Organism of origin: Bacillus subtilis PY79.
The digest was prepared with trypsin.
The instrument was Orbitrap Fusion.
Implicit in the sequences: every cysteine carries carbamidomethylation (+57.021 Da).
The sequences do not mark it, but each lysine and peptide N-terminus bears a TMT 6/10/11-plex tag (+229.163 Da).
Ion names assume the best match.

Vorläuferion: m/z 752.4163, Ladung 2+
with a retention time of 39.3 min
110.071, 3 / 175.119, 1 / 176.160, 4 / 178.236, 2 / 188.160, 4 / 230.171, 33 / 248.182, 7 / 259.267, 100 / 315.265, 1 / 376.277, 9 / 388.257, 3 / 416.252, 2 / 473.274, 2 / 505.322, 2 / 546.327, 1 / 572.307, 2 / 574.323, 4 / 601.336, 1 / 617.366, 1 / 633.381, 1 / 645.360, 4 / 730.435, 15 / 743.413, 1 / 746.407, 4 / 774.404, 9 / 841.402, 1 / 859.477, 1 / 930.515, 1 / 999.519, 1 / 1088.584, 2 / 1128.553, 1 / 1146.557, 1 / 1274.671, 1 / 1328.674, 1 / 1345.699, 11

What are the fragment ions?
376.277 is y1; 505.322 is y2; 633.381 is y3; 730.435 is y4; 859.477 is y5; 930.515 is y6; 1088.584 is y8; 416.252 is b1; 473.274 is b2; 574.323 is b3; 645.360 is b4; 774.404 is b5; 999.519 is b7; 1128.553 is b8; 388.257 is a1; 546.327 is a3; 617.366 is a4; 746.407 is a5; 743.413 is parent-H2O^2; 230.171 is whole tag

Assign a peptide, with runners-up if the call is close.
WGTAEPQEK, almost certain, 99%

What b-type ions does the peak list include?
b1, b2, b3, b4, b5, b7 and b8.